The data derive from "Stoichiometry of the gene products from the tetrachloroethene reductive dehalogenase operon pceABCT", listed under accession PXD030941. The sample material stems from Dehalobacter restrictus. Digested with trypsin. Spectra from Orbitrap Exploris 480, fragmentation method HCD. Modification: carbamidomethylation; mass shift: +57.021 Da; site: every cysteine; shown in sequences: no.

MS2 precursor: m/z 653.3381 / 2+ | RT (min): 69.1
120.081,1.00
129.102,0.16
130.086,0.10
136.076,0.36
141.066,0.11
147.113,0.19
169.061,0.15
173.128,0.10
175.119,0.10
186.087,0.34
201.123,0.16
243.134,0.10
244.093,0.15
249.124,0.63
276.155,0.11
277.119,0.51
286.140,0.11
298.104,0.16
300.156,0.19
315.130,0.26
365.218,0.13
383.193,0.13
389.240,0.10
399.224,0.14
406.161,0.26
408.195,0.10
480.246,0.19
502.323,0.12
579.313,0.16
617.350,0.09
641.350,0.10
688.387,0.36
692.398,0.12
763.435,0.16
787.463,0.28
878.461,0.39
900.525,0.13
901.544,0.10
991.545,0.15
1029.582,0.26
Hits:
#1 ANELDALVDFAK (confidence 0.99)
Modified residues: none
Elemental formula: C58H92N14O20
Mass error: +0.3 ppm
Bond coverage: 9 of 11
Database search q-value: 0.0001
From protein: Phosphoribosylamine--glycine ligase (purD, A0A857DHC5)
Position in protein: 57-68
Residues whose order the peaks leave open: A1-N2, F10-A11
Labelled peaks:
- 120.081: imm. F
- 878.461: y8
- 186.087: b2
- 315.130: b3
- 147.113: y1
- 480.246: y4
- 300.156: internal LDA
- 129.102: y1-H2O
- 763.435: y7
- 298.104: b3-NH3
- 579.313: y5
- 201.123: y2-NH3
- 169.061: b2-NH3
- 244.093: internal NE
- 991.545: y9
- 399.224: internal DALV
- 365.218: y3
- 692.398: y6
- 130.086: y1-NH3
- 243.134: internal EL
Probably mixed in: FEELVADLIEK (2+, m/z 653.35): y2 276.155, b2 277.119, y3 389.240, b3 406.161, y4 502.323, y5 617.350, y6 688.387, y9 1029.582